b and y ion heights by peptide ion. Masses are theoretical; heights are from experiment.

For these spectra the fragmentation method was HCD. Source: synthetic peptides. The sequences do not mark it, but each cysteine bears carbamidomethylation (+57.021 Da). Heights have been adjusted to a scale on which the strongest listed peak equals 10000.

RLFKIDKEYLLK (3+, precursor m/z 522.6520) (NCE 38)
"147.113","9199" (y1)
"260.197","6001" (y2)
"270.192","1700" (b2)
"329.724","1300" (b5++)
"373.281","1300" (y3)
"387.237","900" (b6++)
"397.245","300" (y6++)
"417.261","3999" (b3)
"451.285","2800" (b7++)
"515.806","3401" (b8++)
"536.344","1801" (y4)
"545.356","10000" (b4)
"597.338","4600" (b9++)
"653.880","3301" (b10++)
"658.440","1600" (b5)
"665.387","1700" (y5)
"710.422","300" (b11++)
"773.467","4500" (b6)
"793.482","1400" (y6)
"901.562","1600" (b7)
"908.509","1899" (y7)
"1021.593","400" (y8)
"1030.604","1400" (b8)
"1193.668","400" (b9)

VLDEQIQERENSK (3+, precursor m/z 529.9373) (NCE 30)
"147.113","300" (y1)
"213.160","1000" (b2)
"234.145","300" (y2)
"328.187","200" (b3)
"348.188","200" (y3)
"445.720","200" (y7++)
"502.262","400" (y8++)
"566.291","800" (y9++)
"630.813","1700" (y10++)
"633.331","300" (y5)
"688.326","10000" (y11++)
"744.868","4099" (y12++)
"762.374","400" (y6)
"890.433","800" (y7)
"1003.517","400" (y8)
"1131.575","100" (y9)

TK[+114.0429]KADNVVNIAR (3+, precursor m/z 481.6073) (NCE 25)
"175.119","400" (y1)
"237.145","200" (y4++)
"246.156","700" (y2)
"286.679","800" (y5++)
"329.680","300" (b5++)
"336.214","200" (y6++)
"344.193","400" (b2)
"359.240","1000" (y3)
"386.701","500" (b6++)
"436.235","3799" (b7++)
"473.283","10000" (y4)
"485.769","1300" (b8++)
"486.267","500" (y9++)
"542.791","300" (b9++)
"550.315","700" (y10++)
"572.352","7998" (y5)
"599.333","100" (b10++)
"658.352","500" (b5)
"671.420","600" (y6)
"772.395","1000" (b6)
"785.463","300" (y7)
"871.463","1600" (b7)
"970.532","100" (b8)

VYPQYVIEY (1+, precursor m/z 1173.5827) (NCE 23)
"263.139","100" (b2)
"424.208","100" (y3)
"488.250","3000" (b4)
"651.314","2500" (b5)
"686.340","600" (y5)
"750.382","7100" (b6)
"863.466","5898" (b7)
"911.451","10000" (y7)
"992.509","4199" (b8)
"1074.514","300" (y8)

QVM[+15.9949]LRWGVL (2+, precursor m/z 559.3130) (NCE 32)
"132.102","6909" (y1)
"228.134","1855" (b2)
"231.170","1649" (y2)
"288.192","206" (y3)
"375.170","412" (b3)
"444.231","412" (b7++)
"474.271","412" (y4)
"493.766","2062" (b8++)
"630.372","4846" (y5)
"644.355","619" (b5)
"743.456","6289" (y6)
"830.434","309" (b6)
"887.456","1753" (b7)
"890.492","10000" (y7)
"986.524","825" (b8)
"989.560","1134" (y8)

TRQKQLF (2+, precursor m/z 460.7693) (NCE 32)
"166.086","4199" (y1)
"257.658","300" (b4++)
"258.156","1899" (b2)
"279.170","4099" (y2)
"321.688","6699" (b5++)
"378.230","8398" (b6++)
"386.215","2200" (b3)
"407.229","300" (y3)
"410.245","200" (y6++)
"514.310","9102" (b4)
"535.324","300" (y4)
"642.368","10000" (b5)
"755.452","1200" (b6)

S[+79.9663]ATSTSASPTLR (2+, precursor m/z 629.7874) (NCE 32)
"175.119","1300" (y1)
"239.043","900" (b2)
"288.203","200" (y2)
"340.090","1500" (b3)
"486.303","3999" (y4)
"573.336","5000" (y5)
"644.373","4600" (y6)
"731.405","10000" (y7)
"832.452","7402" (y8)
"919.484","7202" (y9)
"1020.532","900" (y10)

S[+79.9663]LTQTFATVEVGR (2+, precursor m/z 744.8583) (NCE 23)
"175.119","800" (y1)
"232.140","3601" (y2)
"281.090","1300" (b2)
"331.209","1899" (y3)
"382.137","2500" (b3)
"460.251","5400" (y4)
"510.196","1200" (b4)
"554.293","1200" (y10++)
"559.320","2900" (y5)
"604.817","3401" (y11++)
"611.244","2200" (b5)
"660.367","5698" (y6)
"661.359","1300" (y12++)
"731.405","10000" (y7)
"758.312","600" (b6)
"829.349","400" (b7)
"878.473","7998" (y8)
"930.397","200" (b8)
"979.521","9302" (y9)
"1029.465","400" (b9)
"1107.579","4600" (y10)
"1158.508","400" (b10)
"1208.627","1200" (y11)
"1257.576","500" (b11)

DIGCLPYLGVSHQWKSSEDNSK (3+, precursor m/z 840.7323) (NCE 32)
"147.113","900" (y1)
"229.118","3601" (b2)
"234.145","400" (y2)
"286.140","1600" (b3)
"348.188","1600" (y3)
"446.170","2300" (b4)
"463.215","1300" (y4)
"559.254","800" (b5)
"673.310","600" (y11++)
"679.289","1000" (y6)
"766.321","2300" (y7)
"794.871","2300" (y14++)
"851.413","2200" (y15++)
"894.416","1801" (y8)
"932.945","1100" (y16++)
"981.471","10000" (y17++)
"1038.013","1400" (y18++)
"1080.496","1700" (y9)
"1146.539","1400" (y20++)
"1208.554","900" (y10)
"1345.613","1400" (y11)
"1432.645","1700" (y12)
"1531.714","500" (y13)
"1588.735","1100" (y14)
"1701.819","500" (y15)

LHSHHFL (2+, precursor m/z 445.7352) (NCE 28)
"132.102","1200" (y1)
"251.150","8701" (b2)
"279.170","4299" (y2)
"306.654","3301" (b5++)
"380.188","5000" (b6++)
"389.193","10000" (y6++)
"416.229","4099" (y3)
"475.241","2800" (b4)
"612.300","4700" (b5)
"640.320","7202" (y5)
"777.379","1600" (y6)

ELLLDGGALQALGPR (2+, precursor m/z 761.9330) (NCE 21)
"243.134","2400" (b2)
"329.193","6201" (y3)
"356.218","4299" (b3)
"442.277","2000" (y4)
"469.302","2000" (b4)
"513.314","2900" (y5)
"584.329","4900" (b5)
"640.870","3999" (y13++)
"641.373","4600" (y6)
"754.457","3999" (y7)
"769.409","2000" (b8)
"825.494","1300" (y8)
"882.493","3101" (b9)
"939.537","5801" (y10)
"1054.564","10000" (y11)
"1081.589","1100" (b11)
"1167.648","6499" (y12)
"1194.673","2100" (b12)
"1280.732","1100" (y13)

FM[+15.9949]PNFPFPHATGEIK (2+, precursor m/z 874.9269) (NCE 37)
"147.113","2300" (y1)
"260.197","2200" (y2)
"295.111","3000" (b2)
"426.732","800" (y8++)
"446.261","800" (y4)
"506.207","400" (b4)
"547.309","1899" (y5)
"548.793","200" (y10++)
"618.346","3101" (y6)
"622.327","300" (y11++)
"755.405","2000" (y7)
"852.457","10000" (y8)
"999.526","1200" (y9)
"1096.579","7100" (y10)
"1243.647","1400" (y11)
"1454.743","2300" (y13)

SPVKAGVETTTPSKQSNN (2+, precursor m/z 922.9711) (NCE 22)
"284.160","1801" (b3)
"334.136","700" (y3)
"412.255","3000" (b4)
"462.194","1200" (y4)
"483.293","3401" (b5)
"540.314","700" (b6)
"590.289","1400" (y5)
"639.382","4199" (b7)
"756.407","4399" (b15++)
"768.425","2500" (b8)
"774.374","9102" (y7)
"781.394","3301" (y15++)
"799.923","3501" (b16++)
"830.929","2700" (y16++)
"856.944","10000" (b17++)
"869.473","1000" (b9)
"875.422","2800" (y8)
"970.520","2700" (b10)
"976.469","1600" (y9)
"1071.568","7998" (b11)
"1077.517","3101" (y10)
"1206.560","2500" (y11)
"1362.650","2700" (y13)
"1383.748","1300" (b14)
"1433.687","2300" (y14)

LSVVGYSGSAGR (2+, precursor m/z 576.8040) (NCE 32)
"175.119","200" (y1)
"201.123","1500" (b2)
"232.140","100" (y2)
"300.192","1100" (b3)
"303.178","100" (y3)
"390.210","200" (y4)
"399.260","200" (b4)
"427.212","200" (y9++)
"447.231","1100" (y5)
"534.263","2600" (y6)
"697.326","2300" (y7)
"754.348","10000" (y8)
"853.416","5498" (y9)
"952.485","1100" (y10)
"1039.517","900" (y11)